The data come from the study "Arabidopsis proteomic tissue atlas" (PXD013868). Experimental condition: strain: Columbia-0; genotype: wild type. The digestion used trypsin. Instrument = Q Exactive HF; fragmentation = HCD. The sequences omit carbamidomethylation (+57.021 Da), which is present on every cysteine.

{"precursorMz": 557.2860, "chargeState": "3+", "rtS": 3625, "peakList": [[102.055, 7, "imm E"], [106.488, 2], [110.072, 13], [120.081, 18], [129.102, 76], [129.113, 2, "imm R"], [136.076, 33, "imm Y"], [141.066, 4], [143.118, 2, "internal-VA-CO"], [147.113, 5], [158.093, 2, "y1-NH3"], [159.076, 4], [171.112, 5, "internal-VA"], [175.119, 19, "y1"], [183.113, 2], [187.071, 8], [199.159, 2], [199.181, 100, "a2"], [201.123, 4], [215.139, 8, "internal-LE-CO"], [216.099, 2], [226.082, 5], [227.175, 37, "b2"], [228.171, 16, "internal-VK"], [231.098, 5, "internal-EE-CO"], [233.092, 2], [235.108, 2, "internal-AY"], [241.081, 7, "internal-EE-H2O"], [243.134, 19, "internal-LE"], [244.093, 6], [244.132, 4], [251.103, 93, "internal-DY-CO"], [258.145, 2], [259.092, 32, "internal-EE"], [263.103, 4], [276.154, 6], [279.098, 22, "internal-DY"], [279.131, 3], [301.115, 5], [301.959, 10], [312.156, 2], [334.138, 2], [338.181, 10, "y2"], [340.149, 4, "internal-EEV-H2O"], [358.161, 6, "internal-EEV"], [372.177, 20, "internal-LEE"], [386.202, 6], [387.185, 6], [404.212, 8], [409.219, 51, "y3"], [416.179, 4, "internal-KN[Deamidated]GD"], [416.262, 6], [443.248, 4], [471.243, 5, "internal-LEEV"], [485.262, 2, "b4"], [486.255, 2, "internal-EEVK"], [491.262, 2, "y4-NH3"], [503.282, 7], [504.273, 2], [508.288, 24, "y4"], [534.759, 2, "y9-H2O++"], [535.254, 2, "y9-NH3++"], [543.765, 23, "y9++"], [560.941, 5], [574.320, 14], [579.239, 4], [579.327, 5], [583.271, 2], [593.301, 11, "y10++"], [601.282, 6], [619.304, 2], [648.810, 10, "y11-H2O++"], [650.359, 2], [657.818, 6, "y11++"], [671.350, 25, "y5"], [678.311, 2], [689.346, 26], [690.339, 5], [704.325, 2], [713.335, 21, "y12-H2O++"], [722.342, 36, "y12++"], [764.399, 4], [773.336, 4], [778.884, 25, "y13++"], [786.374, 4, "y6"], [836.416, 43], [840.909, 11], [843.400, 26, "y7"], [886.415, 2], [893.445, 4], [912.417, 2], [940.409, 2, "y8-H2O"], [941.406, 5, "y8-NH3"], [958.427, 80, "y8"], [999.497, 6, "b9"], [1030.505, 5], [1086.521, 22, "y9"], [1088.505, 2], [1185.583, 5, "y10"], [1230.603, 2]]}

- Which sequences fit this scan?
  ILEEVKN[Deamidated]GDYVAYR (near certain)